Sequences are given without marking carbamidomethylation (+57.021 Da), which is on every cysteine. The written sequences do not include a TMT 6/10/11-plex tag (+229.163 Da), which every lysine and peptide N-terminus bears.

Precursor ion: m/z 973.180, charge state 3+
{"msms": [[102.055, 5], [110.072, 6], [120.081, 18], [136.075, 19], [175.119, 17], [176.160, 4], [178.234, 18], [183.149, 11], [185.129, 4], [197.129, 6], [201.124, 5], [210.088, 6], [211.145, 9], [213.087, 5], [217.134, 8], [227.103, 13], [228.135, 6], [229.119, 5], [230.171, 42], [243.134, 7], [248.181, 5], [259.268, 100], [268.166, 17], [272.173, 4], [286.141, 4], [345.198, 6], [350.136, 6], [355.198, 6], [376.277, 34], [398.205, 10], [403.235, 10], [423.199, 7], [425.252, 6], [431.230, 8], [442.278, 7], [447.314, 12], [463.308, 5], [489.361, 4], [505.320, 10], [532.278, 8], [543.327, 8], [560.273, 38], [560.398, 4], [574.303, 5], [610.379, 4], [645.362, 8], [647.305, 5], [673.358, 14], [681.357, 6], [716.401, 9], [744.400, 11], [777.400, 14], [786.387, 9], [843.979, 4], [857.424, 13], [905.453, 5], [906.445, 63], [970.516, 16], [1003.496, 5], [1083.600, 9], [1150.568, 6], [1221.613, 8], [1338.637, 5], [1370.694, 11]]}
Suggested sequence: N(deam)FIGDEPFAVLLGDDIVQAETPGLR as its M+1 isotope
Reliability: 85%
Modifications: deamidation on N1
Molecular formula: C129[13C]4H207N30[15N]O42
Matched intensity: 31%
Bonds covered: 10 of 24
Order not fixed by the main ion series: F2-D5, V10-L12, G13-E20, P22-L24
Fragment ions:
mz,ion
175.119,y1
442.278,y4
543.327,y5
1370.694,y13
345.198,b1
777.400,b5
906.445,b6
1003.496,b7
1150.568,b8
1221.613,b9
425.252,y4-17
268.166,int. PGL
286.141,int. IGD
102.055,imm(E)
120.081,imm(F)
230.171,cleaved tag

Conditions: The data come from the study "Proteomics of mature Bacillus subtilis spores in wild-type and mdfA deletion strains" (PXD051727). In terms of species, the sample is from Bacillus subtilis PY79. Sample details: strain: PY79; material: mature spores; extract: high pH reversed-phase peptide fraction; fraction: 3. The enzyme used for digestion was trypsin. Acquisition instrument: Orbitrap Fusion.